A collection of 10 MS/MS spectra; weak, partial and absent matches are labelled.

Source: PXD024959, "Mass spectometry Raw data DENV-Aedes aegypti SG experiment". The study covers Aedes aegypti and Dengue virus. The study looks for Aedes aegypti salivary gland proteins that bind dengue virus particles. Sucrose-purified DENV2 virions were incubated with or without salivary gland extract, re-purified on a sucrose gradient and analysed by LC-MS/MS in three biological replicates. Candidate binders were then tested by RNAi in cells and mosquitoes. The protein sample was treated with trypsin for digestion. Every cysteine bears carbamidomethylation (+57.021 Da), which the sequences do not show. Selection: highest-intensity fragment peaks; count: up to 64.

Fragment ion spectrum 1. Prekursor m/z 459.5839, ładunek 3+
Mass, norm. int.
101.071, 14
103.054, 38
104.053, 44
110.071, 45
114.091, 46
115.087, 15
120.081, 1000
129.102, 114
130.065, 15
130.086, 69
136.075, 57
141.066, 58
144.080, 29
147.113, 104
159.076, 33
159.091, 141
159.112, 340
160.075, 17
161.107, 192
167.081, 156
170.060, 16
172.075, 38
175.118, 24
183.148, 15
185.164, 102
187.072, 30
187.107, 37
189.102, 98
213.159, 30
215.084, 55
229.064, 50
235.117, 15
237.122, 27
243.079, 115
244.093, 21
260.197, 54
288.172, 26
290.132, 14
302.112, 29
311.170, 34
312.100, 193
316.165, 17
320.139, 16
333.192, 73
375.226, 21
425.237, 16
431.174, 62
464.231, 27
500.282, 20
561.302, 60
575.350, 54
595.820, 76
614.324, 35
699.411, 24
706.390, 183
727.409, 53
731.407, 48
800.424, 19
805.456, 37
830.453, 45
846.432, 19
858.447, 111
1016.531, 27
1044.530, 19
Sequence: SVTRLENIMWK
Chance of being right: 0.50
Competing matches: SVTRLENLMWK, 0.50
Peak assignments (first sequence):
* 104.053 = immonium M
* 129.102 = y1-H2O
* 130.086 = y1-NH3
* 147.113 = y1
* 159.091 = immonium W
* 159.112 = a2
* 187.107 = b2
* 316.165 = y2-NH3
* 333.192 = y2
* 464.231 = y3
* 500.282 = int. TRLE
* 595.820 = y9 2+
* 800.424 = b7

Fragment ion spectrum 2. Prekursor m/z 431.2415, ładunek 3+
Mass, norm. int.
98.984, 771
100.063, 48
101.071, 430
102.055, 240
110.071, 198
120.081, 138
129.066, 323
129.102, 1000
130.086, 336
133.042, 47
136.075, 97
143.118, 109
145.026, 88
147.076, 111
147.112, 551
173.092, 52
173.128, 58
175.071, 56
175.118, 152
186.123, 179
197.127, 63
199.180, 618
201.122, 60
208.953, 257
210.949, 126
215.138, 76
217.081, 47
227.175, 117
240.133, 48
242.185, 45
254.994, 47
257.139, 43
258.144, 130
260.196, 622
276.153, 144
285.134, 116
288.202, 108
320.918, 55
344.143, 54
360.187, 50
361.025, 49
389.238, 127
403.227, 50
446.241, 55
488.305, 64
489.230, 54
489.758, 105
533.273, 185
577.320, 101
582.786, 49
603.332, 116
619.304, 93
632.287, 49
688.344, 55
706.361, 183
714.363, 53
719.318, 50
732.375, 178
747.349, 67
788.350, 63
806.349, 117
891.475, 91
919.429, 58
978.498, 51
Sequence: LLSSGKETTDLK
Chance of being right: 0.99
Competing matches: none
Peak assignments:
* 102.055 = immonium E
* 129.102 = y1-H2O
* 130.086 = y1-NH3
* 147.112 = y1
* 199.180 = a2
* 227.175 = b2
* 242.185 = y2-H2O
* 260.196 = y2
* 360.187 = int. SSGK
* 446.241 = y8 2+
* 489.758 = y9 2+
* 533.273 = y10 2+
* 577.320 = y5
* 688.344 = y6-H2O
* 706.361 = y6
* 891.475 = y8

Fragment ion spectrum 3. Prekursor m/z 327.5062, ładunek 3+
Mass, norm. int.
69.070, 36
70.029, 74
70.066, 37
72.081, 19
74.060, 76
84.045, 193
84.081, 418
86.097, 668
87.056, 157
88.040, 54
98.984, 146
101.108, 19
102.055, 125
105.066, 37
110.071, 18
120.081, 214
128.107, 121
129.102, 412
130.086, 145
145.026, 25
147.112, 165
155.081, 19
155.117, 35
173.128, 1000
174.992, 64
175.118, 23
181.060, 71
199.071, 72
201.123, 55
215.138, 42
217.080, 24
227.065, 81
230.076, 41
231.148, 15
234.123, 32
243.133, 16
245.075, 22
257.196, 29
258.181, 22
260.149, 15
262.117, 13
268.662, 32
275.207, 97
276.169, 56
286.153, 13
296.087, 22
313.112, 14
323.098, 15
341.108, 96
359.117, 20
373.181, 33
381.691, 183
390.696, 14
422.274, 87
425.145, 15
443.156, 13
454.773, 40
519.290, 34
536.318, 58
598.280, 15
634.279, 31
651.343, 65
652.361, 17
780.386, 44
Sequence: SIEDNFKK
Chance of being right: 0.99
Competing matches: none
Peak assignments:
* 74.060 = y1 2+
* 84.045 = immonium E-H2O
* 84.081 = immonium K-NH3
* 86.097 = immonium L/I
* 87.056 = immonium N
* 88.040 = immonium D
* 101.108 = immonium K
* 102.055 = immonium E
* 120.081 = immonium F
* 129.102 = y1-H2O
* 130.086 = y1-NH3
* 147.112 = y1
* 173.128 = a2
* 201.123 = b2
* 215.138 = int. IE-CO
* 217.080 = int. ED-CO
* 227.065 = int. ED-H2O
* 230.076 = int. DN
* 234.123 = int. NF-CO
* 243.133 = int. IE
* 245.075 = int. ED
* 257.196 = y2-H2O
* 258.181 = y2-NH3
* 260.149 = y4-NH3 2+
* 262.117 = int. NF
* 268.662 = y4 2+
* 275.207 = y2
* 276.169 = int. FK
* 341.108 = int. EDN-H2O
* 359.117 = int. EDN
* 381.691 = y6-H2O 2+
* 390.696 = y6 2+
* 422.274 = y3
* 519.290 = y4-NH3
* 536.318 = y4
* 651.343 = y5
* 780.386 = y6

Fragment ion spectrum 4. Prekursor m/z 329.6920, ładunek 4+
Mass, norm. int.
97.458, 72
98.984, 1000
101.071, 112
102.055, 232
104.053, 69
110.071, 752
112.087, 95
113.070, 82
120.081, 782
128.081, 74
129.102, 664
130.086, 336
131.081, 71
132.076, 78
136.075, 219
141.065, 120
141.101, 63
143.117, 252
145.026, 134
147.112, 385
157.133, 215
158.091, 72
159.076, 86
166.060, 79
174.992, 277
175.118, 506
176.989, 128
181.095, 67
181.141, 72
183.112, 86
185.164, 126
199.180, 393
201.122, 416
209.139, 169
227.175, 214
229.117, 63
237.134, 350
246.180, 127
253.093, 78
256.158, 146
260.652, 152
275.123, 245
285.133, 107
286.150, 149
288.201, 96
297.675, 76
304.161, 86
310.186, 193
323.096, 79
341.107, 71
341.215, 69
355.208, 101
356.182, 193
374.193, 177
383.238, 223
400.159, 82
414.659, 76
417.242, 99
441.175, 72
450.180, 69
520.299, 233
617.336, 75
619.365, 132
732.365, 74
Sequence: LLNQDIVHHVK
Chance of being right: 0.99
Competing matches: none
Peak assignments:
* 101.071 = immonium Q
* 110.071 = immonium H
* 129.102 = y1-H2O
* 130.086 = y1-NH3
* 147.112 = y1
* 199.180 = a2
* 227.175 = b2
* 246.180 = y2
* 260.652 = y4 2+
* 310.186 = y5 2+
* 341.215 = b3
* 374.193 = int. VHH
* 383.238 = y3
* 520.299 = y4
* 619.365 = y5

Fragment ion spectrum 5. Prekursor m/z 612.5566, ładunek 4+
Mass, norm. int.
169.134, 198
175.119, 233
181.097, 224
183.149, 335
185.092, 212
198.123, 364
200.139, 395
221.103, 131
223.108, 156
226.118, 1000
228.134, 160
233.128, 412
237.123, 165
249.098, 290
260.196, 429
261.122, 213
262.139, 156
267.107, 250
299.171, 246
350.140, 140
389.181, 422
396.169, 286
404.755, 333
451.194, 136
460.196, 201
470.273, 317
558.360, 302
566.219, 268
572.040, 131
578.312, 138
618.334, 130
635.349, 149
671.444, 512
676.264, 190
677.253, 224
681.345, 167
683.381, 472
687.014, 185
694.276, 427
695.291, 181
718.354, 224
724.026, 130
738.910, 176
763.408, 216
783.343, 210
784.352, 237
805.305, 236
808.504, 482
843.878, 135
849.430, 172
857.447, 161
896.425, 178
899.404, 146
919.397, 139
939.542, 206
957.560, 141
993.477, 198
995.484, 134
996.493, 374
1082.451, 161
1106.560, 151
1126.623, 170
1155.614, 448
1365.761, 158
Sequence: YPQPDHTDQPLSEMHLNALIK
Chance of being right: 0.90
Competing matches: none
Peak assignments:
* 233.128 = a2
* 260.196 = y2
* 261.122 = b2
* 299.171 = int. LNA
* 389.181 = b3
* 404.755 = y7 2+
* 451.194 = int. PDHT
* 470.273 = y8 2+
* 558.360 = y5
* 566.219 = int. PDHTD
* 578.312 = y10 2+
* 671.444 = y6
* 683.381 = y12 2+
* 687.014 = y18 3+
* 694.276 = int. PDHTDQ
* 808.504 = y7
* 939.542 = y8
* 1082.451 = b9
* 1155.614 = y10
* 1365.761 = y12

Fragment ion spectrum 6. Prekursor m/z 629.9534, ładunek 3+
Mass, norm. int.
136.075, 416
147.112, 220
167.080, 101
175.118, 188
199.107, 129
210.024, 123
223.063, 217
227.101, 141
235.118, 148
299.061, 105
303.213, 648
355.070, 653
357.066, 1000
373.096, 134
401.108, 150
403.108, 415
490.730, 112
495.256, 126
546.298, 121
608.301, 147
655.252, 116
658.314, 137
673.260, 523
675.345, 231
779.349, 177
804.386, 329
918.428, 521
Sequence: CPTQGEPSLNEEQDKR
Chance of being right: 0.90
Competing matches: none
Peak assignments:
* 175.118 = y1
* 199.107 = int. PT
* 227.101 = int. EP
* 303.213 = y2
* 546.298 = y4
* 608.301 = y10 2+
* 655.252 = b6-H2O
* 658.314 = y5-NH3
* 673.260 = b6
* 675.345 = y5
* 804.386 = y6
* 918.428 = y7

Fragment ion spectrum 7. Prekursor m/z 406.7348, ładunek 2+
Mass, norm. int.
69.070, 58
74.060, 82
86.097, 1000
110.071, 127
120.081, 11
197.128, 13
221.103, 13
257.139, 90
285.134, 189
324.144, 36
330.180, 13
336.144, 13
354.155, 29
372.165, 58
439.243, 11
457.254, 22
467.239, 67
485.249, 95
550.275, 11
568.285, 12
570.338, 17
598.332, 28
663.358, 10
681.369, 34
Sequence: ITLSHNK
Chance of being right: 0.45
Competing matches: LTLSHNK, 0.45
Peak assignments (first sequence):
* 74.060 = immonium T
* 86.097 = immonium L/I
* 110.071 = immonium H
* 197.128 = b2-H2O
* 467.239 = y4-H2O
* 485.249 = y4
* 598.332 = y5
* 681.369 = y6-H2O

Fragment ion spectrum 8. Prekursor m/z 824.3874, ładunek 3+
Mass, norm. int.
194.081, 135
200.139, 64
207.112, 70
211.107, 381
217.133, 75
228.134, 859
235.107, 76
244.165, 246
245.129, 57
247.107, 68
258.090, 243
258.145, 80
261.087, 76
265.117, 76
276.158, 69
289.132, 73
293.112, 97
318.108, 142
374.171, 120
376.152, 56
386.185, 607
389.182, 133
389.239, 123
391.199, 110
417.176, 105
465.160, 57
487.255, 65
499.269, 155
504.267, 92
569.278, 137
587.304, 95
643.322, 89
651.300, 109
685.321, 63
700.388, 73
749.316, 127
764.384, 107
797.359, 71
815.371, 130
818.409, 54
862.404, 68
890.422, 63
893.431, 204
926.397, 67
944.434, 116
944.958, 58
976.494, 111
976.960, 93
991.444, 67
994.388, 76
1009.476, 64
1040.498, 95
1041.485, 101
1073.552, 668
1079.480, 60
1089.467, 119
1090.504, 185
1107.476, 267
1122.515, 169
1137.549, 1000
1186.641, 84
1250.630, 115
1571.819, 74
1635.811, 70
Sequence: VQYEGDGSPCKIPFEIM(+15.99)DLEK
Chance of being right: 0.99
Competing matches: none
Peak assignments:
* 200.139 = a2
* 211.107 = b2-NH3
* 217.133 = int. PF-CO
* 228.134 = b2
* 245.129 = int. PF
* 258.090 = int. PC
* 258.145 = y2-H2O
* 265.117 = int. YE-CO
* 276.158 = y2
* 289.132 = int. CK
* 293.112 = int. YE
* 374.171 = b3-NH3
* 376.152 = int. IM(+15.99)D
* 386.185 = int. PCK
* 389.239 = y3
* 391.199 = b3
* 465.160 = int. YEGD
* 487.255 = int. IPFE
* 499.269 = int. PCKI
* 504.267 = y4
* 569.278 = y9 2+
* 587.304 = y5-CH4SO
* 651.300 = y5
* 700.388 = y6-CH4SO
* 749.316 = b7
* 764.384 = y6
* 818.409 = y13 2+
* 893.431 = y7
* 976.494 = y8-CH4SO
* 1040.498 = y8
* 1073.552 = y9-CH4SO
* 1122.515 = y19 2+
* 1137.549 = y9
* 1186.641 = y10-CH4SO
* 1250.630 = y10
* 1571.819 = y13-CH4SO
* 1635.811 = y13

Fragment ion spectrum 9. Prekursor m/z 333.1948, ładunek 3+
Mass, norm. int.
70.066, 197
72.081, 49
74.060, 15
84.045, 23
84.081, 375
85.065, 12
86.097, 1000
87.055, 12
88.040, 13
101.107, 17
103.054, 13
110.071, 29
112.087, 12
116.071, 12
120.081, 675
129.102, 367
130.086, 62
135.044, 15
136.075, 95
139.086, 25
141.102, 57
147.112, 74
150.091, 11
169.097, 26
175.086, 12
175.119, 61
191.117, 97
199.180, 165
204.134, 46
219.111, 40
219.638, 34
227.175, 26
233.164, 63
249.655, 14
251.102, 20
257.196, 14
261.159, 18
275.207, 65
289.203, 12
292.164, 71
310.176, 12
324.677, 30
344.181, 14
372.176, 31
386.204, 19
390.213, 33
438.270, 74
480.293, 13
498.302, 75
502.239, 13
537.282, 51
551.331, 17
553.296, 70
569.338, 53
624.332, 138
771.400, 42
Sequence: LIFADYKK
Chance of being right: 0.99
Competing matches: none
Peak assignments:
* 74.060 = y1 2+
* 84.081 = immonium K-NH3
* 86.097 = immonium L/I
* 88.040 = immonium D
* 101.107 = immonium K
* 120.081 = immonium F
* 129.102 = y1-H2O
* 130.086 = y1-NH3
* 136.075 = immonium Y
* 147.112 = y1
* 191.117 = int. FA-CO
* 199.180 = a2
* 219.111 = int. FA
* 219.638 = y3 2+
* 227.175 = b2
* 233.164 = int. IF-CO
* 257.196 = y2-H2O
* 261.159 = int. IF
* 275.207 = y2
* 292.164 = int. YK
* 386.204 = y6 2+
* 438.270 = y3
* 553.296 = y4
* 624.332 = y5
* 771.400 = y6

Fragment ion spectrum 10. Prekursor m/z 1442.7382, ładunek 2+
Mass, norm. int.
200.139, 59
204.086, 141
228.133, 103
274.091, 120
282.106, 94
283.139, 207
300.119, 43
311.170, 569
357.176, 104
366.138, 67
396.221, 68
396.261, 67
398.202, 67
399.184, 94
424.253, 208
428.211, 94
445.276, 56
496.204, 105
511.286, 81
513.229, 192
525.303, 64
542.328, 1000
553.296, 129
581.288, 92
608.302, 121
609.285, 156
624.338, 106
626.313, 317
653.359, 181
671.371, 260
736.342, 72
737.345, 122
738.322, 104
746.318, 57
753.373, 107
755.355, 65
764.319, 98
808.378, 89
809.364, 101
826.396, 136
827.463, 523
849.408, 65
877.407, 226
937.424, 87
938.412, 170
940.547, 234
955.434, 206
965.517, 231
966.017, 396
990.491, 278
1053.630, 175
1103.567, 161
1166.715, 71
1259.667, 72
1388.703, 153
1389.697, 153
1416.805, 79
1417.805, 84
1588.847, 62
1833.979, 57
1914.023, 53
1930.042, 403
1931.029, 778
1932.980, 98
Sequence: DSPVNIEAEPPFGDSYIIIGVEPGQLK
Chance of being right: 0.99
Competing matches: none
Peak assignments:
* 200.139 = int. NI-CO
* 228.133 = int. NI
* 282.106 = b3-H2O
* 283.139 = int. PGQ
* 300.119 = b3
* 311.170 = int. PVN
* 357.176 = int. NIE
* 396.221 = int. PGQL
* 398.202 = int. SPVN
* 399.184 = b4
* 424.253 = int. PVNI
* 428.211 = int. NIEA
* 445.276 = y4
* 496.204 = b5-NH3
* 513.229 = b5
* 525.303 = y5-NH3
* 542.328 = y5
* 553.296 = int. PVNIE
* 608.302 = b6-H2O
* 609.285 = b6-NH3
* 624.338 = int. PVNIEA
* 626.313 = b6
* 653.359 = y6-H2O
* 671.371 = y6
* 737.345 = b7-H2O
* 738.322 = b7-NH3
* 755.355 = b7
* 808.378 = b8-H2O
* 809.364 = b8-NH3
* 826.396 = b8
* 827.463 = y8
* 937.424 = b9-H2O
* 938.412 = b9-NH3
* 940.547 = y9
* 955.434 = b9
* 965.517 = y18 2+
* 966.017 = y18 2+ isotope
* 1053.630 = y10
* 1166.715 = y11
* 1416.805 = y13
* 1417.805 = y13 isotope
* 1588.847 = y15
* 1930.042 = y18
* 1931.029 = y18 isotope